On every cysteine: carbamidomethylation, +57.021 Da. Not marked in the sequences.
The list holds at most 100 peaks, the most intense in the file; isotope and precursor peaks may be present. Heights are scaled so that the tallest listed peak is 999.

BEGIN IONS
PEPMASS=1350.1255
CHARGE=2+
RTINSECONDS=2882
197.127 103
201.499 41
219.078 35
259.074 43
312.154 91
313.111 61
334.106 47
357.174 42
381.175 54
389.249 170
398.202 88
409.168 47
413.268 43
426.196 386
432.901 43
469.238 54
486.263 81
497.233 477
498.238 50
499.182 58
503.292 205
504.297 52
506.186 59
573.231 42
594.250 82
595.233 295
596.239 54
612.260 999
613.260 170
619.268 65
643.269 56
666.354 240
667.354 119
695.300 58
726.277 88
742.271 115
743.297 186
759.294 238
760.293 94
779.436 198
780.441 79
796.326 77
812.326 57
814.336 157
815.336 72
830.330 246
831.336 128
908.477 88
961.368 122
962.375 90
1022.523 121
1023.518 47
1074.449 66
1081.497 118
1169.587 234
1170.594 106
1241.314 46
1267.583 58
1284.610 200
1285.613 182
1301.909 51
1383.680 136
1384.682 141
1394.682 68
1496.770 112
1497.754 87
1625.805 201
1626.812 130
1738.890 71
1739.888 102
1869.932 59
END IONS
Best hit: [Delta:H(2)C(2)]-LGDNADM[Oxidation]AMIELVDFNELYNGGKK, moderate, 75%; alternatively [Delta:H(2)C(2)]-LGDNADMAM[Oxidation]IELVDFNELYNGGKK, very weak, 15%
The peaks do not settle the modification site.
Protein's organism: Flavobacterium johnsoniae
Observed mass: 2698.236 Da
Explained peaks (best match):
389.249 y4
503.292 y5
666.354 y6
779.436 y7
908.477 y8
1022.523 y9
1169.587 y10
1284.610 y11
1383.680 y12
1496.770 y13
1625.805 y14
1738.890 y15
1869.932 y16
197.127 b2
312.154 b3
426.196 b4
497.233 b5
612.260 b6
759.294 b7
830.330 b8
961.368 b9
1074.449 b10
486.263 y5-NH3
1267.583 y11-NH3
409.168 b4-NH3
594.250 b6-H2O
595.233 b6-NH3
695.300 b7-CH4SO
742.271 b7-NH3
812.326 b8-H2O
398.202 a4
469.238 a5
219.078 int M[Oxidation]A
334.106 int ADM[Oxidation]
357.174 int NEL
506.186 int DFNE
498.238 b5+i
504.297 y5+i
596.239 b6-NH3+i
613.260 b6+i
667.354 y6+i
760.293 b7+i
780.441 y7+i
831.336 b8+i
962.375 b9+i
1023.518 y9+i
1170.594 y10+i
1285.613 y11+i
1384.682 y12+i
1626.812 y14+i
1739.888 y15+i

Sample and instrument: organism=Flavobacterium johnsoniae UW101. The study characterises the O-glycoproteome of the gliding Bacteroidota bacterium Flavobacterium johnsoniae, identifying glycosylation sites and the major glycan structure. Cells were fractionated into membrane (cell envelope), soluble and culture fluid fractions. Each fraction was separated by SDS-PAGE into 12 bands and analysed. Recorded for this sample: strain: UW101; material: soluble fraction; extract: SDS-PAGE gel bands, trypsin digest. Protease for the digest: trypsin. Instrument | Orbitrap Fusion Lumos.